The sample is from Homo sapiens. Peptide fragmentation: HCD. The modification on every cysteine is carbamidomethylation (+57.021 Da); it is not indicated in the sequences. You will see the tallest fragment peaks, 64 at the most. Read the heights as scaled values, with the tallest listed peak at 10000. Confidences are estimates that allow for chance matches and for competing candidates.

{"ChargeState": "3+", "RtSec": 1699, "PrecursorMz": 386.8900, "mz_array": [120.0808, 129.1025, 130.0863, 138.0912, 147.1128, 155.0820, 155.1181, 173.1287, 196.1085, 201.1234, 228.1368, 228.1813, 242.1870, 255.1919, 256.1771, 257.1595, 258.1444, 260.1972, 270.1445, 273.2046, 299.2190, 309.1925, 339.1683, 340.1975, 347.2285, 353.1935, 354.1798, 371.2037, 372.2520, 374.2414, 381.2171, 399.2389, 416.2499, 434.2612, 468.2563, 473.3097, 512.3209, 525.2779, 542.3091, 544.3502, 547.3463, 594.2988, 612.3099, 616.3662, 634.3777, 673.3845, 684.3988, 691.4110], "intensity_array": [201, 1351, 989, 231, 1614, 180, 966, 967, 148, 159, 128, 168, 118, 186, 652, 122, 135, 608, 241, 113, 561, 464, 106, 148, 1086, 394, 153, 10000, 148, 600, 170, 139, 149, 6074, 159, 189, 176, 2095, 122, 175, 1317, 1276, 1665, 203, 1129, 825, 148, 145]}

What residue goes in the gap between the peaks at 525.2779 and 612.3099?
Difference 87.0320, in line with serine (S) (residue mass 87.0320).

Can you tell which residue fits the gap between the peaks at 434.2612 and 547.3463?
Observed difference: 113.0851. Matching residue: leucine or isoleucine (L/I). Residue mass: 113.0841.

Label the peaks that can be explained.
y1 +K (147.1128); y2 +L (260.1972); y3 +S (347.2285); y4 +S (434.2612); y5 +I (547.3463); y6 +S (634.3777); b2 +RV (256.1771); b3 +D (371.2037); b4 +P (468.2563); b5 +G (525.2779); b6 +S (612.3099); y1-H2O (129.1025); y1-NH3 (130.0863); y2-H2O (242.1870); y4-H2O (416.2499); y6-H2O (616.3662); y7-H2O (673.3845); b2-NH3++ (120.0808); b3-H2O (353.1935); b3-NH3 (354.1798); b6-H2O (594.2988); a2 (228.1813); int. PG (155.0820); int. SI-CO (173.1287); int. SI (201.1234); int. GSI (258.1444)

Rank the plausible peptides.
- RVDPGSISSLK	0.90

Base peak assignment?
m/z 371.2037 is b3: the first 3 residues (RVD), charge 1+.

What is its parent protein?
KN motif and ankyrin repeat domain-containing protein 4 (KANK4, Q5T7N3), residues 336 to 346.

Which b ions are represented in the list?
b2, b3, b4, b5 and b6.